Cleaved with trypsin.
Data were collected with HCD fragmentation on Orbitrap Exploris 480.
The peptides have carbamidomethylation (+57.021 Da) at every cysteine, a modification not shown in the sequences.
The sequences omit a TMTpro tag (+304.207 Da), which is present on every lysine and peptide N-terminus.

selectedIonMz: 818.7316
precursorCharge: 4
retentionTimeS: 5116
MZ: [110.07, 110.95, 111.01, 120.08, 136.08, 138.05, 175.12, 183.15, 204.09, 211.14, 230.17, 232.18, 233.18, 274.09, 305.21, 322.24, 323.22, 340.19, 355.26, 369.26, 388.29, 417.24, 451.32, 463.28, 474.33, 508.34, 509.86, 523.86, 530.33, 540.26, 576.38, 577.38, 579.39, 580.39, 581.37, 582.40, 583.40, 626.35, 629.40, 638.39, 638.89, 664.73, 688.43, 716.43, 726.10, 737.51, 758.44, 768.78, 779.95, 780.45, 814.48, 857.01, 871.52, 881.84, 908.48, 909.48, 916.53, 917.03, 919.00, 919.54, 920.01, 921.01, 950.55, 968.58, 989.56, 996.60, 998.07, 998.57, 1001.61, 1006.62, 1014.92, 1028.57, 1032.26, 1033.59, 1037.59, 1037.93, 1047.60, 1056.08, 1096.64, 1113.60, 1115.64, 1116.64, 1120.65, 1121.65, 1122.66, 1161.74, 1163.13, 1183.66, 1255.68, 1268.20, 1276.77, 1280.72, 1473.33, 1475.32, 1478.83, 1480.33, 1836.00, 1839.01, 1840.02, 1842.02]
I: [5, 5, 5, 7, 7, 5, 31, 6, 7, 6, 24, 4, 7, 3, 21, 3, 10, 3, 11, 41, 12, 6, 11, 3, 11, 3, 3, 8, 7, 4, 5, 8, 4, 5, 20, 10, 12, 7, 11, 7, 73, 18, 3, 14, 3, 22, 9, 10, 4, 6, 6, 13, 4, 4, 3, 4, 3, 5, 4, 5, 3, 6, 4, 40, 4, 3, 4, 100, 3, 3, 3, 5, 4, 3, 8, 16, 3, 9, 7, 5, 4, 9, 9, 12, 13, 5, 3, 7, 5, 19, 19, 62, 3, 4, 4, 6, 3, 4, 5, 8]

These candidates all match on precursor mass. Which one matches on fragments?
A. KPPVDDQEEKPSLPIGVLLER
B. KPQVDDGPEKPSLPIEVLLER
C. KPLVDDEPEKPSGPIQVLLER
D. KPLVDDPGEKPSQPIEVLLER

Answer: D (KPLVDDPGEKPSQPIEVLLER). How many b and y ions does each candidate match? 9 for A, 12 for B, 18 for C and 30 for D.

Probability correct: 99%
Assigned peaks: 175.12 [y1] | 183.15 [int(PL-CO)] | 211.14 [int(PL)] | 305.21 [intact tag] | 340.19 [int(PIE)] | 369.26 [b1 2+] | 417.24 [y3] | 474.33 [b3 2+] | 523.86 [b4 2+] | 530.33 [y4] | 540.26 [int(PLVDD)] | 581.37 [b5 2+] | 629.40 [y5] | 638.89 [b6 2+] | 664.73 [b10 3+] | 716.43 [int(PGEK)] | 726.10 [b12 3+] | 737.51 [b1] | 758.44 [y6] | 768.78 [b13 3+] | 780.45 [b9 2+] | 814.48 [parent-NH3 4+] | 857.01 [y12 2+] | 871.52 [y7] | 881.84 [b16 3+] | 968.58 [y8] | 989.56 [y15-H2O 2+] | 996.60 [b10 2+] | 998.57 [y15 2+] | 1056.08 [y16 2+] | 1096.64 [y9] | 1113.60 [y17 2+] | 1161.74 [b5] | 1163.13 [y18 2+] | 1183.66 [y10] | 1268.20 [y20 2+] | 1276.77 [b6] | 1280.72 [y11]